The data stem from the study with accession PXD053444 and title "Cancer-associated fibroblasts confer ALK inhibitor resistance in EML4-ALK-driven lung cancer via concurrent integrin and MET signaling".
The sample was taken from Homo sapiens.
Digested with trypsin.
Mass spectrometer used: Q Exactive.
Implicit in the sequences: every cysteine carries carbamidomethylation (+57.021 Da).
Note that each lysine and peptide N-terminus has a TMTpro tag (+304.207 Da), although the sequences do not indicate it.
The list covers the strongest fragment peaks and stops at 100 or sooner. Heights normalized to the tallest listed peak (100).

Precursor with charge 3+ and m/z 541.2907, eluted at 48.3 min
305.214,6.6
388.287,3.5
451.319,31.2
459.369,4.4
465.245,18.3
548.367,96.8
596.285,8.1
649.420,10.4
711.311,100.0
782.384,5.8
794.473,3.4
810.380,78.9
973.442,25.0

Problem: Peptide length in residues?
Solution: Its length is 8 residues.

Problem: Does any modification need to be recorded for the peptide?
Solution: No modifications to list.

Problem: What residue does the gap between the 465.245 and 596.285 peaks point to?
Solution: The separation is 131.040, consistent with methionine (M) at residue mass 131.040.

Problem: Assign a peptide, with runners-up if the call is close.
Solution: CMDVYTPK, probability 0.99

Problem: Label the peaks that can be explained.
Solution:
mz,ion
711.311,b3
548.367,y2
810.380,b4
451.319,y1
973.442,b5
465.245,b1
649.420,y3
596.285,b2
305.214,tag ion
782.384,a4
794.473,y4-18